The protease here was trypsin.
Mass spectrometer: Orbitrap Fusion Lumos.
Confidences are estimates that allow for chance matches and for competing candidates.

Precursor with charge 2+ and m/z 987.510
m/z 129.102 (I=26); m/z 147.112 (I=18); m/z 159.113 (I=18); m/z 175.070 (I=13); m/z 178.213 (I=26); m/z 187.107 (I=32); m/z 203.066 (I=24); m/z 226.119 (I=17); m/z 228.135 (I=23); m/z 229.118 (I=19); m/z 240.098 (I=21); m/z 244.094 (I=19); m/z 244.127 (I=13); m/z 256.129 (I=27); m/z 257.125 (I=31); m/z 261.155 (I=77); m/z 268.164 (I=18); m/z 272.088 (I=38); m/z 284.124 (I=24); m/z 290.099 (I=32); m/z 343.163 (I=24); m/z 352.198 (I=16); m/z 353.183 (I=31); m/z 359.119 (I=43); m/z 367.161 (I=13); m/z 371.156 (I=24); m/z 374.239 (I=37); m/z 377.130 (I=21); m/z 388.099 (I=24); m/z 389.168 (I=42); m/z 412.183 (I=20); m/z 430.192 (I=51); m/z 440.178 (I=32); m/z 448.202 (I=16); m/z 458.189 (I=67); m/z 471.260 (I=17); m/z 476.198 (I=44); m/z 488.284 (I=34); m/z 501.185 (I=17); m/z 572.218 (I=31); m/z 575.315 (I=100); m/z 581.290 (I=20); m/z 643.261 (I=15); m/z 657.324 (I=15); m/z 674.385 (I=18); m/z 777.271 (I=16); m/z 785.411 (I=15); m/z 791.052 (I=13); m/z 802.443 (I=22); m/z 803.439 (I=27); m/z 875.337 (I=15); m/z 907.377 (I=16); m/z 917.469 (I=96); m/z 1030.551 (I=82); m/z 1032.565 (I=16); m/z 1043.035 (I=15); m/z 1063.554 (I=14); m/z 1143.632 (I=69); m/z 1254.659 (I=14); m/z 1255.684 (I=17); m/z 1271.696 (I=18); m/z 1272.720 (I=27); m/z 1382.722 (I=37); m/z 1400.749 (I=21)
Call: VSSDSVQQLIDQVSNLNK
ID confidence: 99%
Modifications: none
Theoretical neutral mass: 1973.0065 Da
Observed mass: 1973.005 Da
Peak assignments: y_1-H2O 129.102 | y_1 147.112 | a_2 159.113 | internal-SS 175.070 | b_2 187.107 | internal-SD 203.066 | internal-VQ 228.135 | internal-ID 229.118 | internal-DQ 244.094 | y_2-NH3 244.127 | b_3-H2O 256.129 | internal-QQ 257.125 | y_2 261.155 | internal-SSD-H2O 272.088 | internal-SSD 290.099 | internal-DQV 343.163 | b_4-H2O 371.156 | y_3 374.239 | internal-SSDS 377.130 | b_4 389.168 | internal-DSVQ 430.192 | a_5 448.202 | b_5-H2O 458.189 | y_4-NH3 471.260 | b_5 476.198 | y_4 488.284 | y_5 575.315 | y_6 674.385 | y_7-NH3 785.411 | y_7 802.443 | y_8 917.469 | y_9 1030.551 | y_10 1143.632 | y_11-NH3 1254.659 | y_11 1271.696 | y_12-NH3 1382.722